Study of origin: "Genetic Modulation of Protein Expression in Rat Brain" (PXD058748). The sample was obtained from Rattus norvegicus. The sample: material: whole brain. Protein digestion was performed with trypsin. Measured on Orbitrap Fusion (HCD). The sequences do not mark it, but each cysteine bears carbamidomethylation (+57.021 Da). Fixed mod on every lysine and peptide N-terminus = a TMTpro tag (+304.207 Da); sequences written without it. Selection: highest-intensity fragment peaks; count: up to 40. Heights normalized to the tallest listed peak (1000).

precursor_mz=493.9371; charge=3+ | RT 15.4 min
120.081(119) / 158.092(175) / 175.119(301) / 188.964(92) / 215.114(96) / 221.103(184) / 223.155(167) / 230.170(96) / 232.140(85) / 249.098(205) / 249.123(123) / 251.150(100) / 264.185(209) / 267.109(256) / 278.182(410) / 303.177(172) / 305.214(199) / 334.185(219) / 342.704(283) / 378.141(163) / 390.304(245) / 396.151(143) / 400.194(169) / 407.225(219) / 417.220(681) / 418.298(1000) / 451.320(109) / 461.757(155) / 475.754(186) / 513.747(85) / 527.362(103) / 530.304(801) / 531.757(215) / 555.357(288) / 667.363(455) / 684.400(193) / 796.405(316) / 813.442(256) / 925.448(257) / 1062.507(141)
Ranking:
* LHEEHINAGR - very high, 99%
Chemical formula: C57[13C]7H103N19[15N]2O19; Theoretical neutral mass: 1478.7915 Da; Cleavages seen: 9 of 9; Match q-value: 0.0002; Protein match: Syntaxin-17 (Stx17, Q9Z158); Position in protein: 51-60; Taxon: Rattus norvegicus; Measured neutral mass: 1478.789 Da; Order not shown by the fragments: none
Interpreted peaks:
- 418.298: b1
- 530.304: y5
- 417.220: y4
- 667.363: y6
- 278.182: b2^2
- 796.405: y7
- 175.119: y1
- 555.357: b2
- 342.704: b3^2
- 925.448: y8
- 813.442: b4
- 267.109: internal HE
- 390.304: a1
- 334.185: y6^2
- 407.225: b4^2
- 531.757: y9^2
- 249.098: internal HE-18
- 305.214: intact tag
- 684.400: b3
- 475.754: b5^2
- 158.092: y1-17
- 303.177: y3
- 400.194: y4-17
- 223.155: internal HI-28
- 378.141: internal HEE-18
- 396.151: internal HEE
- 1062.507: y9
- 527.362: a2
- 251.150: internal HI
- 215.114: y2-17
- 232.140: y2